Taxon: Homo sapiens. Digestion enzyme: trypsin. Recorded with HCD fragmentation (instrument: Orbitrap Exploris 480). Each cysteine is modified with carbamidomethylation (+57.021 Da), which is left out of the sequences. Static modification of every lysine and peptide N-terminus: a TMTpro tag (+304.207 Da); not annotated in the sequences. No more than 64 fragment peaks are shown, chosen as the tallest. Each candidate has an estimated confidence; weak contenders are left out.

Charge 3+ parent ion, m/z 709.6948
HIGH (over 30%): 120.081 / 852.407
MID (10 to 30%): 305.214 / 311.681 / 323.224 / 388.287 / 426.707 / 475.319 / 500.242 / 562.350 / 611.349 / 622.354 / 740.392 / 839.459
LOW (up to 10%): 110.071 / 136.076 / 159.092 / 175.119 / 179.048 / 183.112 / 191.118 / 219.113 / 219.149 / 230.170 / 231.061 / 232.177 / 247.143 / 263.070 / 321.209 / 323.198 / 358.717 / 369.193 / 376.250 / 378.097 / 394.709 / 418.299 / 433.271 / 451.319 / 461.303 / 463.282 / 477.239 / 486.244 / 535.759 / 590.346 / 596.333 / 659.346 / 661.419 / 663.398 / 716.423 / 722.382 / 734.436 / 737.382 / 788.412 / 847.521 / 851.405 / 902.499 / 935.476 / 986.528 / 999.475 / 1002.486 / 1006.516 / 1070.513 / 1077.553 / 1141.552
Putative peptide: AVM[Oxidation]DDFAAFVEKC - 99%
PTMs: oxidation on M3
Precursor mass error: -2.2 ppm
Backbone bonds with an ion: 12 of 12
Precursor neutral mass: 2126.063 Da
Peptide ends: one end was not made by the enzyme
Order not fixed by the main ion series: none
Annotated peaks:
Imm-F 120.081
y(1) 179.048
int(FA-28) 191.118
int(FA) 219.113
int(FV-28) 219.149
int(DD) 231.061
int(FV) 247.143
int(M[Oxidation]D) 263.070
cleaved tag 305.214
b(1) 376.250
int(M[Oxidation]DD) 378.097
b(2) 475.319
int(EK) 562.350
y(2) 611.349
b(3) 622.354
int(VEK) 661.419
y(3)-18 722.382
b(4) 737.382
y(3) 740.392
b(5)-64 788.412
y(4) 839.459
b(5) 852.407
b(6)-64 935.476
y(5) 986.528
b(6) 999.475
b(7)-64 1006.516
b(7) 1070.513
b(8)-64 1077.553
b(8) 1141.552